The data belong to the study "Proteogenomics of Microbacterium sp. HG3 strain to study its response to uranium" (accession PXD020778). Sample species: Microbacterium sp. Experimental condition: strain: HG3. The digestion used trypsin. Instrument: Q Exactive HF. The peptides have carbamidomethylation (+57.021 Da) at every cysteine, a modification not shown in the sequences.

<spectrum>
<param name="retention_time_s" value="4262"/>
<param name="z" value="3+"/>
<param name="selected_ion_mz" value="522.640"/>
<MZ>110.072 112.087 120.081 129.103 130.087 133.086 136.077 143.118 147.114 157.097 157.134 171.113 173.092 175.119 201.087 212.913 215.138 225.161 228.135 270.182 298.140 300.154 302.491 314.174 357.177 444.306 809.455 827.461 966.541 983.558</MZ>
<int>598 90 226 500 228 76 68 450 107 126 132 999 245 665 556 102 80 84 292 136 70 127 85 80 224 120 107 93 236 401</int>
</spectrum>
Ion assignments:
  112.09 R-NH3 immonium
  129.10 int. GV-CO
  143.12 a(2)+
  157.10 int. GV
  171.11 b(2)+
  173.09 int. AE-CO
  175.12 y(1)+
  201.09 int. AE
  228.14 int. GVA
  270.18 b(3)+
  298.14 int. PEA
  300.15 int. VAE
  314.17 int. AEI
  357.18 int. GVAE
  444.31 y(3)+
  966.54 y(8)-NH3+
  983.56 y(8)+
Proposed sequence: IGVAEIPEALELRR
Confidence: leaning, 80%
Other contenders: LGVAEIPEALELRR [doubtful, 10%]
The sequence fits with Ile and with Leu.